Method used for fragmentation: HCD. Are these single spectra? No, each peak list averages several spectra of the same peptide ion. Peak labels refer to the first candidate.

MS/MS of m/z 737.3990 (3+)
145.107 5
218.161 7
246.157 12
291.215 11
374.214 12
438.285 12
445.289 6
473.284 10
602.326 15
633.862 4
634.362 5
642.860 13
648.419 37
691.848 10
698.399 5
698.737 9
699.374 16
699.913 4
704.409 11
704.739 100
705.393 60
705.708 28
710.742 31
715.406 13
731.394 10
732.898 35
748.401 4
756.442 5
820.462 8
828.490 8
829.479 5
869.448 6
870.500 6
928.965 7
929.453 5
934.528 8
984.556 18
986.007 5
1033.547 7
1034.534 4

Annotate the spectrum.
145.107 -> tag ion, 218.161 -> a1+, 246.157 -> b1+, 291.215 -> y1+, 374.214 -> b2+, 438.285 -> y2+, 445.289 -> a3+, 473.284 -> b3+, 602.326 -> b4+, 633.862 -> b10++, 634.362 -> b10++ isotope, 642.860 -> y10-H3PO4++, 648.419 -> y4+, 691.848 -> y10++, 698.399 -> b11++, 704.739 -> parent-H3PO4+++, 715.406 -> b5+, 731.394 -> parent-H2O+++, 732.898 -> b12-H3PO4++, 748.401 -> y11++, 820.462 -> y13-H3PO4++, 828.490 -> b6+, 869.448 -> y13++

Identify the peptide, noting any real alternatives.
[iTRAQ4plex]-TQVEILPQGRES[Phospho]PIFK[iTRAQ4plex]
Match probability: 99%